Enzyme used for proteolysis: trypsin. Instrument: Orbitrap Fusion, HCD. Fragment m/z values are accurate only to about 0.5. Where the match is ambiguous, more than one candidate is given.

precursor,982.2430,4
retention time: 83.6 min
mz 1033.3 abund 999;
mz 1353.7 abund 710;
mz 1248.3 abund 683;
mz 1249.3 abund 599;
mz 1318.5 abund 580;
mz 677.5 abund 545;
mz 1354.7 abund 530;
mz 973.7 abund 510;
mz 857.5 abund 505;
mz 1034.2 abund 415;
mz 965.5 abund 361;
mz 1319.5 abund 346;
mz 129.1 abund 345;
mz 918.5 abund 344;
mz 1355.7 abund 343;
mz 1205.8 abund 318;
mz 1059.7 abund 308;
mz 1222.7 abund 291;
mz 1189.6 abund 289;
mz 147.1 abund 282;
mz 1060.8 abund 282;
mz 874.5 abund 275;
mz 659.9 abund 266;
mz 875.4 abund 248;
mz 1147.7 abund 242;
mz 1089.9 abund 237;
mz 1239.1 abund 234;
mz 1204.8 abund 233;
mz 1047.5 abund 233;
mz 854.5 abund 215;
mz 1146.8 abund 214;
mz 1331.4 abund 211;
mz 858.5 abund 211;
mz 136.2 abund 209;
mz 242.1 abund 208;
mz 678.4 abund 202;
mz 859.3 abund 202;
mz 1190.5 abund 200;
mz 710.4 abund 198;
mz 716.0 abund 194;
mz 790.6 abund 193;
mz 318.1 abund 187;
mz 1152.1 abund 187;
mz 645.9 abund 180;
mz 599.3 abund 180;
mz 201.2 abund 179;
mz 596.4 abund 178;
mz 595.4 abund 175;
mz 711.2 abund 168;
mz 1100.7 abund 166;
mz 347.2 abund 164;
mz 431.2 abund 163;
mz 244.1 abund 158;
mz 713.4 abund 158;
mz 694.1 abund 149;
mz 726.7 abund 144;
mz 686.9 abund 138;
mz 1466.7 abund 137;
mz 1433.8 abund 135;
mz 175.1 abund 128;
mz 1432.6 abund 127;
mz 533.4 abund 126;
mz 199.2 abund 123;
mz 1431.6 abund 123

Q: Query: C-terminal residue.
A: The residue is lysine (K).

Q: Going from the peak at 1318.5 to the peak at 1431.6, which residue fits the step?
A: Subtraction gives 113.1, which matches the residue mass of leucine or isoleucine (L/I) (113.1).

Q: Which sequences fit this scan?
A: SSVGEHIYGGSDELSDDITQQQLLPGVKDPNLWTVK (prob. 99%)

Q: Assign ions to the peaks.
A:
y1-H2O: 129.1
imm Y: 136.2
y1: 147.1
b2: 175.1
y3: 347.2
y4: 533.4
b12++: 595.4
b13++: 659.9
y12++: 677.5
b7: 710.4
y14++: 790.6
y15++: 854.5
y7: 857.5
y7 isotope: 858.5
y16++: 918.5
y18++: 1033.3
y19++: 1089.9
y9: 1100.7
b12: 1189.6
b12 isotope: 1190.5
y21++: 1204.8
y22-H2O++: 1239.1
y22++: 1248.3
b13: 1318.5
b13 isotope: 1319.5
y12: 1353.7
y12 isotope: 1354.7
b14: 1431.6
b14 isotope: 1432.6
y13: 1466.7